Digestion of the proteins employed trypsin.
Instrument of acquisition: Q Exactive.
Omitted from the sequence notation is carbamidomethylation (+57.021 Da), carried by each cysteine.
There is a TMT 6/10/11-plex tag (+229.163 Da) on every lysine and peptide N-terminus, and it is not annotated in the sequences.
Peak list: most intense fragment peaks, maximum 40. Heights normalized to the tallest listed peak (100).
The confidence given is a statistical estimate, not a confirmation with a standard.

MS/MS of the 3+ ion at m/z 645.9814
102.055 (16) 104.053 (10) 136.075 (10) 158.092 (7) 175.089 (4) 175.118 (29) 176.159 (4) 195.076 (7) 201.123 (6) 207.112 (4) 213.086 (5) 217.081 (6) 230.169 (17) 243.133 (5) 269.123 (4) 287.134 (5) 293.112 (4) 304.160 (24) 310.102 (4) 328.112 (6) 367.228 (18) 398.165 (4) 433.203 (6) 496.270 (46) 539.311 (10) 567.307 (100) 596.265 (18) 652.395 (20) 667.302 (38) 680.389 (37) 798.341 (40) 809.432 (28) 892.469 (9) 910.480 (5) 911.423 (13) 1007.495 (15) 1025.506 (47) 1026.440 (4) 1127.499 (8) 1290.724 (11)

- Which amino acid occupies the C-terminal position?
  Residue: arginine (R).

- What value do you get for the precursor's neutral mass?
  1934.922 Da [(m/z − 1.00728) × 3].

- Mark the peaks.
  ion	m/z
b3	567.31
b7	1025.51
b2	496.27
y6	798.34
y5	667.30
b4	680.39
y1	175.12
b5	809.43
y2	304.16
a4	652.40
b1	367.23
y4	596.27
tag ion	230.17
imm(E)	102.06
b7-H2O	1007.50
y7	911.42
a3	539.31
imm(Y)	136.08
imm(M)	104.05
b6-H2O	892.47
y9	1127.50
y1-NH3	158.09
internal TD	217.08
y3	433.20
y2-NH3	287.13
b6	910.48
internal IE	243.13
internal YE	293.11

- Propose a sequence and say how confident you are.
  HEAIETDIMAYEER, 0.99